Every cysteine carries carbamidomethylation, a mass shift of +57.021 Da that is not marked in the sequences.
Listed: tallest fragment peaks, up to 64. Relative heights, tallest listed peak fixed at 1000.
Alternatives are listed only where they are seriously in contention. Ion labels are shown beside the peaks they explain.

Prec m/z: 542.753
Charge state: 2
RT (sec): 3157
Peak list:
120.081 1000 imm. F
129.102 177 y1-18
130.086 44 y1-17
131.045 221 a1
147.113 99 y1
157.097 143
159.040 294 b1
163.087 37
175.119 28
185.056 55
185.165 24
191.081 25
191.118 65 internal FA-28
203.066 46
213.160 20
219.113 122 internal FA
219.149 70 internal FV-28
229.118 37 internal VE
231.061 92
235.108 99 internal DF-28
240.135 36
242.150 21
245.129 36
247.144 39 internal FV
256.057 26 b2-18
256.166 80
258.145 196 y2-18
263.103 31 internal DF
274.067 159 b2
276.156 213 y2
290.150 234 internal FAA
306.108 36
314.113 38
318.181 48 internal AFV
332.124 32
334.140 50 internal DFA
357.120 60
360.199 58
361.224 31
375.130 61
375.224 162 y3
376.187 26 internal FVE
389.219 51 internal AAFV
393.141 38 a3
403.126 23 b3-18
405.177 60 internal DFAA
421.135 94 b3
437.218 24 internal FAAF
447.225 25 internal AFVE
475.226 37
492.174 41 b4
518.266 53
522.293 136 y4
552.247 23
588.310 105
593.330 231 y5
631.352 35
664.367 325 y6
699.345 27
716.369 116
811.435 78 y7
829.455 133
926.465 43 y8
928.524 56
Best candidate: (+43.01)-DDFAAFVEK
Match probability: 0.99
Chemical formula: C49H69N11O17
Share of listed intensity explained: 75%
Bonds covered: 8 of 8
Observed mass: 1083.491 Da
Order not fixed by the main ion series: none

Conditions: Taxonomy: Homo sapiens. Recorded for this sample: clinical group: histologically normal; time: adult; material: esophagus; extract: basic reversed-phase peptide fractionation; method: basic reversed-phase fractionation, LTQ Orbitrap Velos; fraction: 20. The fragments were produced by HCD.